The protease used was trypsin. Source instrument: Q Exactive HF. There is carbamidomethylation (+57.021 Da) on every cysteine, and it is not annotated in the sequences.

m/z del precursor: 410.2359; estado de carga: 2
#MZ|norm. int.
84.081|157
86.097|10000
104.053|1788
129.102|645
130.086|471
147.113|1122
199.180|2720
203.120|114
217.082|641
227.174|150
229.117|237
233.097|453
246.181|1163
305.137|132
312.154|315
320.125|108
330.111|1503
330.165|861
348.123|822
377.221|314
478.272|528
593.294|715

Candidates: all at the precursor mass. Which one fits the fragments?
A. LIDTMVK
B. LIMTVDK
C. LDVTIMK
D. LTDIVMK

Final answer: A, LIDTMVK.

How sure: near certain
Labelled peaks: 147.11 -> y1+, 246.18 -> y2+, 377.22 -> y3+, 478.27 -> y4+, 593.29 -> y5+, 227.17 -> b2+, 129.10 -> y1-H2O+, 130.09 -> y1-NH3+, 199.18 -> a2+, 217.08 -> internal DT, 229.12 -> internal ID, 233.10 -> internal TM, 312.15 -> internal IDT-H2O, 330.11 -> internal DTM-H2O, 330.17 -> internal IDT, 348.12 -> internal DTM, 84.08 -> imm K-NH3, 86.10 -> imm L/I, 104.05 -> imm M